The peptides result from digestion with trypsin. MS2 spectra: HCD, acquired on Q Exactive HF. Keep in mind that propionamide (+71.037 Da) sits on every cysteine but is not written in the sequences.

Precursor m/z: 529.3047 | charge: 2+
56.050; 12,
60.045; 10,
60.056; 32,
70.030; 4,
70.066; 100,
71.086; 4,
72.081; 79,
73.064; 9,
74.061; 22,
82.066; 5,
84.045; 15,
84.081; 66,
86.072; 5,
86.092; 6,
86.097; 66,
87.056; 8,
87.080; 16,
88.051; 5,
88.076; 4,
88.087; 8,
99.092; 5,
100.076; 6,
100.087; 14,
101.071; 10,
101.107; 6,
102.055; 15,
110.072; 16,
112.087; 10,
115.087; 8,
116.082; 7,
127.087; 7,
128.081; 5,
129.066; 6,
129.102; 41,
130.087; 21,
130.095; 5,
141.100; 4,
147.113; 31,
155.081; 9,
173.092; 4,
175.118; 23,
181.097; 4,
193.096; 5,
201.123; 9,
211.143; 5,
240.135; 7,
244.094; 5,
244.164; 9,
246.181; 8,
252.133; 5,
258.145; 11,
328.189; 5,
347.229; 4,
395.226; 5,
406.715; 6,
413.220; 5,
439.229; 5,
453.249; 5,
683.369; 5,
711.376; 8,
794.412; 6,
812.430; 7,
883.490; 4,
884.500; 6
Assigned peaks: y_1+ 147.113, y_2+ 246.181, y_3+ 347.229, b_2+ 201.123, b_3+ 258.145, b_7+ 711.376, b_8+ 812.430, b_8++ 406.715, y_1-H2O+ 129.102, y_1-NH3+ 130.087, b_3-H2O+ 240.135, b_8-H2O+ 794.412, imm. S 60.045, imm. P 70.066, imm. V 72.081, imm. T 74.061, imm. E-H2O 84.045, imm. K-NH3 84.081, imm. L/I 86.097, imm. K 101.107, imm. E 102.055, imm. R-NH3 112.087
Sequences that fit:
1) LSGRPAETVK (prob. 95%)
Mods: none
Formula: C45H80N14O15
Monoisotopic mass: 1056.5928 Da
Mass error: +2.0 ppm
Matched intensity: 63%
Backbone bonds with an ion: 5 of 9
Measured neutral mass: 1056.595 Da
Order not fixed by the main ion series: L1-S2, R4-E7